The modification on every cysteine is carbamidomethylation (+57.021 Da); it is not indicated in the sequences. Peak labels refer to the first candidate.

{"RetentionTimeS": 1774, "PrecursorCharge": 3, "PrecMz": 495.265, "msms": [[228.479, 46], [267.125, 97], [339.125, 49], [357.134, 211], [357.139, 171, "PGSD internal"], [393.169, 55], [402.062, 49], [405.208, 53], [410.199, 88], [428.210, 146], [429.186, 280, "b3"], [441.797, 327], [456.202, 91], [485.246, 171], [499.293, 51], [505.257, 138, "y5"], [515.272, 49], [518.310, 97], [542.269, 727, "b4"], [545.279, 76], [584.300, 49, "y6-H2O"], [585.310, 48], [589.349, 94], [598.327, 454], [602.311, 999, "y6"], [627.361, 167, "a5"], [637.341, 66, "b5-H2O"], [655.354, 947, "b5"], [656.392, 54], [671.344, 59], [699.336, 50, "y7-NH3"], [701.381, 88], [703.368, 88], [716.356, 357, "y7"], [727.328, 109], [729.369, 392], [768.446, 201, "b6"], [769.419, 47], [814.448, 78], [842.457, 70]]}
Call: HQYLIINPGSDVK
Conf.: high
Chemical formula: C67H106N18O20
Theoretical neutral mass: 1482.7831 Da
Matched intensity: 56%
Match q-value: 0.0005
Specificity: one end was not made by the enzyme
Order taken from the database: H1-Y3, G9-K13

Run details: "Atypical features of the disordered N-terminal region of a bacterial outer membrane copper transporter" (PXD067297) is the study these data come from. Sample origin: Caulobacter vibrioides NA1000. The sample: strain: NA1000; medium: PYE. Enzyme: trypsin. Which instrument? timsTOF Pro.